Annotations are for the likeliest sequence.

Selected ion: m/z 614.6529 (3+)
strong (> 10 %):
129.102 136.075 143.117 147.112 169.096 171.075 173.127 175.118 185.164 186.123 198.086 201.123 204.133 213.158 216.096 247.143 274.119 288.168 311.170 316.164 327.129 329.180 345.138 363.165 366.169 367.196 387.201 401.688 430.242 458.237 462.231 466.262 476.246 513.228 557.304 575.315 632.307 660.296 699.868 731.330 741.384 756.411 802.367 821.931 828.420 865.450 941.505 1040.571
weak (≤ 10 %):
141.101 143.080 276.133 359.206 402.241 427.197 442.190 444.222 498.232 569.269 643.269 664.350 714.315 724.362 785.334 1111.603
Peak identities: 147.112 (y1 +K), 204.133 (y2 +G), 367.196 (y3 +Y), 466.262 (y4 +V), 741.384 (y6 +QF), 828.420 (y7 +S), 941.505 (y8 +L), 1040.571 (y9 +V), 1111.603 (y10 +A), 216.096 (b2 +(cam)-AS), 345.138 (b3 +E), 442.190 (b4 +P), 513.228 (b5 +A), 660.296 (b6 +F), 731.330 (b7 +A), 802.367 (b8 +A), 129.102 (y1-H2O), 186.123 (y2-H2O), 724.362 (y6-NH3), 198.086 (b2-H2O), 327.129 (b3-H2O), 141.101 (internal-PA-CO), 143.080 (internal-AA), 169.096 (internal-PA), 173.127 (internal-LS-CO), 185.164 (internal-VL-CO), 201.123 (internal-LS), 213.158 (internal-VL), 247.143 (internal-FV), 276.133 (internal-QF), 311.170 (internal-LSQ-H2O), 316.164 (internal-PAF), 329.180 (internal-LSQ), 363.165 (internal-SQF), 387.201 (internal-PAFA), 458.237 (internal-PAFAA), 462.231 (internal-SQFV), 476.246 (internal-LSQF), 557.304 (internal-PAFAAV), 136.075 (immonium Y)
Proposed sequence: (cam)-ASEPAFAAVLSQFVYGK
ID confidence: 0.75
Observed mass: 1840.937 Da

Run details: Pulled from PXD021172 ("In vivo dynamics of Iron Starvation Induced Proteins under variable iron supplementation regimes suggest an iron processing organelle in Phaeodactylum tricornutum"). The analysed material came from Phaeodactylum tricornutum. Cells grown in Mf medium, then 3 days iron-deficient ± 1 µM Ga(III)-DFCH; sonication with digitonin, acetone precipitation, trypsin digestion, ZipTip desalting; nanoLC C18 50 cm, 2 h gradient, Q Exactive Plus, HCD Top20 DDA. Sample conditions: material: cells. Digestion: trypsin. MS/MS acquired on Q Exactive Plus.